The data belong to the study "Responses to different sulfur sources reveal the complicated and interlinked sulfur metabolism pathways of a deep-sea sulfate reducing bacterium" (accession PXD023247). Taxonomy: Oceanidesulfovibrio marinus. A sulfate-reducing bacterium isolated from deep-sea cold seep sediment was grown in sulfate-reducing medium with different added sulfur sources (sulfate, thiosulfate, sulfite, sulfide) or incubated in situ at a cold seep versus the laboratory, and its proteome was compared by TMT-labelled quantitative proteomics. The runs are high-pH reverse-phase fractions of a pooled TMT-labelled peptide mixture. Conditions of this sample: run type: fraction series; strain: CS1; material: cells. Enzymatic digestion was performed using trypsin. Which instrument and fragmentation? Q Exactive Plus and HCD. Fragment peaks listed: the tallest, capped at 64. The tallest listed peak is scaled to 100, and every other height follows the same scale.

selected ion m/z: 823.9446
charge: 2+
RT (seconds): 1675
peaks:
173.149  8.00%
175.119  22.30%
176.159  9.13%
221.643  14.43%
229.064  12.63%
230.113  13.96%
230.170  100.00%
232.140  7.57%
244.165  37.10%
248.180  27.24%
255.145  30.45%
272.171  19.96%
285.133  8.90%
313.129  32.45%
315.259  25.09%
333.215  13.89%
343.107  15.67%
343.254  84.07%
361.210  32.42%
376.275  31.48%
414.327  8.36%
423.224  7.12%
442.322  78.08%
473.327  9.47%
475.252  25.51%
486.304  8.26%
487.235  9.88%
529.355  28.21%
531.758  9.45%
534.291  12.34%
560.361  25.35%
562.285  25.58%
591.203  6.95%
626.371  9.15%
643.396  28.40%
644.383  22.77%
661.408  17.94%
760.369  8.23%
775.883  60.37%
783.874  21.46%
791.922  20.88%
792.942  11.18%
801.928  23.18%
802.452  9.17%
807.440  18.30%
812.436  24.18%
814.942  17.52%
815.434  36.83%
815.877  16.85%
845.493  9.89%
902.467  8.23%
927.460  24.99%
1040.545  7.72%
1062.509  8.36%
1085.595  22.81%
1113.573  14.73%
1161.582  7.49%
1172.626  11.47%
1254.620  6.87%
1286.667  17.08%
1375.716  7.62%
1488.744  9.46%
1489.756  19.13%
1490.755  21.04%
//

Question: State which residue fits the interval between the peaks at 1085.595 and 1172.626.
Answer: Gap 87.031: serine (S), residue mass 87.032.

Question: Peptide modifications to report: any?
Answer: Yes. On the peptide: a TMT 6/10/11-plex tag on the N-terminus.

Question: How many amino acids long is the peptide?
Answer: The peptide has 14 residues.

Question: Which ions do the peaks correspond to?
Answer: 230.17 is cleaved tag, 815.43 is prec-NH3++, 361.21 is b1, 255.15 is y2-NH3, 562.29 is b3, 475.25 is b2, 1085.60 is y11, 175.12 is y1, 272.17 is y2, 814.94 is prec-H2O++, 1286.67 is y13, 333.22 is a1, 534.29 is a3, 1172.63 is y12, 1062.51 is b9, 486.30 is y4, 1375.72 is b12, 1161.58 is b10

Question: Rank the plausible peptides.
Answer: {"[TMT6plex]-MNSPTSSGAVTLPR": "99%"}

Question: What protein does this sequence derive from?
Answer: Cobyrinate a,c-diamide synthase (cbiA, A0ABX6NJ58), residues 1 to 14.

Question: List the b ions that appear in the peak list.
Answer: b1, b2, b3, b9, b10 and b12.